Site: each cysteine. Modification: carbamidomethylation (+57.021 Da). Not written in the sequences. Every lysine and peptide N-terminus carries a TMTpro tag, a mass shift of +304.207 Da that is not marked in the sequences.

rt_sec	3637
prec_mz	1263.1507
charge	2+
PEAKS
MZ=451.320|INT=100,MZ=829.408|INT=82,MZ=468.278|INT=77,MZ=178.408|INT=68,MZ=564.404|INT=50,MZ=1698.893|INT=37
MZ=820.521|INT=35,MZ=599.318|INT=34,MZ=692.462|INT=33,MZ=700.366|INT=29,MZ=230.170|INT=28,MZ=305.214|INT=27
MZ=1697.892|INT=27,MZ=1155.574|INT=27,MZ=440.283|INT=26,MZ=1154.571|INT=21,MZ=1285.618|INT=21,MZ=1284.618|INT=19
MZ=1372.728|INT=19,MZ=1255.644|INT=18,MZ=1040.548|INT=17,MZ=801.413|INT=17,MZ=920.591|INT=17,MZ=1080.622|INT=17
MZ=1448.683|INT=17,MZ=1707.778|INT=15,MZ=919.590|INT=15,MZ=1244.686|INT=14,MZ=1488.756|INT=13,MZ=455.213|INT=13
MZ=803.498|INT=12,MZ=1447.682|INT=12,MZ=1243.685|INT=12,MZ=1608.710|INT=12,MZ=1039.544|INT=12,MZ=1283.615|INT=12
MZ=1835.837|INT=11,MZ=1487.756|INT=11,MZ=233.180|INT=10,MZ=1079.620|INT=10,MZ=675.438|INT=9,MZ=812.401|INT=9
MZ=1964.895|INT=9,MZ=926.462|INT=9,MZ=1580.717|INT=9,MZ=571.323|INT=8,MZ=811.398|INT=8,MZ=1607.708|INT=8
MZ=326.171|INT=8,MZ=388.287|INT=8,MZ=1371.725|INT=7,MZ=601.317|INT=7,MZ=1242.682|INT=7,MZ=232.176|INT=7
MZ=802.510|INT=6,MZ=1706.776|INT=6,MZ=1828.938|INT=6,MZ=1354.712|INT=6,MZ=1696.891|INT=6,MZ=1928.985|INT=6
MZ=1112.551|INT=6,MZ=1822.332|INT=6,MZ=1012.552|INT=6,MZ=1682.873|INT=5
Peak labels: cleaved tag = 305.214, internal-PID = 326.171, a1 = 440.283, y1 = 451.320, internal-EPID = 455.213, b1 = 468.278, y2 = 564.404, a2 = 571.323, b2 = 599.318, y3-NH3 = 675.438, y3 = 692.462, b3 = 700.366, a4 = 801.413, y4-H2O = 802.510, y4-NH3 = 803.498, b4-H2O = 811.398, y4 = 820.521, b4 = 829.408, y5 = 919.590, y5 13C = 920.591, b5 = 926.462, b6 = 1039.544, y6 = 1079.620, b7 = 1154.571, b7 13C = 1155.574, y7 = 1242.682, b8 = 1283.615, y8 = 1371.725, y11 = 1696.891
Hits:
#1 YMTEPIDEYCVQQLK | very strong, 99%
PTMs: only the fixed ones
Chemical formula: C100[13C]14H179N21[15N]4O34S2
Error: +1.2 ppm
Intensity explained: 59%
Cleavages seen: 14 of 14
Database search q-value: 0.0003
Termini: one end was not made by the enzyme
Order not shown by the fragments: none

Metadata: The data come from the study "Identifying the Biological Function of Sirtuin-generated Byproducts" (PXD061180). Species sampled: Homo sapiens. Sample details: strain: HCT116; material: cell lysate; extract: soluble fraction after 48-58 °C heat gradient; multiplexed treatments: water control, O-acetyl-ADP-ribose, ADP-ribose, nicotinamide, NAD, AMP (1 mM each). The proteins underwent trypsin digestion. Instrument: Orbitrap Fusion Lumos; fragmentation: HCD.